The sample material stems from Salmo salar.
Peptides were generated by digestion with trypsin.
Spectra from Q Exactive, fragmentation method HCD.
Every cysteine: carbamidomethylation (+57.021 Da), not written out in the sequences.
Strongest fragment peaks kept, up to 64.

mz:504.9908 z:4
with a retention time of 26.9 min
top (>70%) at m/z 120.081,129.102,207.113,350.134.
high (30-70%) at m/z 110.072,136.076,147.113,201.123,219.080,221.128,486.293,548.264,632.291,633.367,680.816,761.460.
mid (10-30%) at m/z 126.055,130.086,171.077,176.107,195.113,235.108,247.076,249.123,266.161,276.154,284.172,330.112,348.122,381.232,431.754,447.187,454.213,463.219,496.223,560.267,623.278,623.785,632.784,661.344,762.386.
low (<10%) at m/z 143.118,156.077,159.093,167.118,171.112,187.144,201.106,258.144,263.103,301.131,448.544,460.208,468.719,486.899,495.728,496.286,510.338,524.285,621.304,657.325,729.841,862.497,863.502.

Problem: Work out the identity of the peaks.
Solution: {"y1 +K": 147.113, "y2 +H": 284.172, "y10^2+": 632.291, "y11^2+ +P": 680.816, "y11^3+": 454.213, "b2 +SF": 235.108, "b3 +D": 350.134, "b4 +I": 463.219, "b5 +P": 560.267, "b6 +P": 657.325, "y1-H2O": 129.102, "y1-NH3": 130.086, "y2-H2O": 266.161, "y10-H2O^2+": 623.278, "a2": 207.113, "PP-CO internal": 167.118, "PP internal": 195.113, "FD internal": 263.103, "YH internal": 301.131, "HNHA internal": 460.208, "imm(H)": 110.072, "imm(F)": 120.081, "imm(Y)": 136.076, "y10-H2O^2+ isotope": 623.785}

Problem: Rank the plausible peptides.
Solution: SFDIPPPPMEHNHAYHK - firm, 99%